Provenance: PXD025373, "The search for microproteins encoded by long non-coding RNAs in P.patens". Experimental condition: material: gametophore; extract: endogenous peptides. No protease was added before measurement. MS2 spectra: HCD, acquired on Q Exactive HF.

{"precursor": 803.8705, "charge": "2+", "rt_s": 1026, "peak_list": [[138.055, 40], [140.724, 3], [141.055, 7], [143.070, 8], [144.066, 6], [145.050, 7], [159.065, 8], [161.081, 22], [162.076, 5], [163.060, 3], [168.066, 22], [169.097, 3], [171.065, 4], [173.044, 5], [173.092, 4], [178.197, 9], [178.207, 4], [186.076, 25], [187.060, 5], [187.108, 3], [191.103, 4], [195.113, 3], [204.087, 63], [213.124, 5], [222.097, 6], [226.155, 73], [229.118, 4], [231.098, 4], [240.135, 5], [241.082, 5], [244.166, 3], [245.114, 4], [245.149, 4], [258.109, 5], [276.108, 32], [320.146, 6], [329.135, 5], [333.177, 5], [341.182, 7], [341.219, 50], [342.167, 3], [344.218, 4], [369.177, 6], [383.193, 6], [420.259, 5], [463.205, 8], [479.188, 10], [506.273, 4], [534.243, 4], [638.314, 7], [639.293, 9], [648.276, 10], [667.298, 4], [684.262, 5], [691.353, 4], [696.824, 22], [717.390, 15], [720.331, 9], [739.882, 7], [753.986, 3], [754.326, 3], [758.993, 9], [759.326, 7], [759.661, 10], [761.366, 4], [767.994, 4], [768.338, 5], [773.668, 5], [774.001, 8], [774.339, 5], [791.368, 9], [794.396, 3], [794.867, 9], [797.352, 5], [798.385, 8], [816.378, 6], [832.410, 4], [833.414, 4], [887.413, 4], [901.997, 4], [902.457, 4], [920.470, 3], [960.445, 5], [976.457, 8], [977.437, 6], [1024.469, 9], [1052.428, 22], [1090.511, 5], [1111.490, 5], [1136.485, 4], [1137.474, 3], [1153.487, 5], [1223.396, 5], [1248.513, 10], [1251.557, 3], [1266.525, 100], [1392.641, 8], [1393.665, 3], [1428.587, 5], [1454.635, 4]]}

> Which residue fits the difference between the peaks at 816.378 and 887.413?
It works out to 71.035, which fits alanine (A) (residue mass 71.037).

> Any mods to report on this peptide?
Yes, the following: acetylation on the N-terminus.

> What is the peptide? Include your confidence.
(+42.01)-ATPAAEHAGESSDPKP (prob. 0.99)

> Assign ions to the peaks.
[(187.11, "a2"), (226.16, "y2-18"), (240.14, "int PAA"), (244.17, "y2"), (258.11, "int AGE"), (341.18, "int DPK"), (341.22, "y3"), (369.18, "int PAAE"), (383.19, "b4"), (639.29, "y13-18^2"), (696.82, "y14^2"), (720.33, "b7"), (791.37, "b8"), (794.87, "precursor-18^2"), (816.38, "y8"), (887.41, "y9"), (977.44, "b10"), (1024.47, "y10"), (1136.49, "y11-17"), (1248.51, "b13-18"), (1266.53, "b13"), (1392.64, "y14")]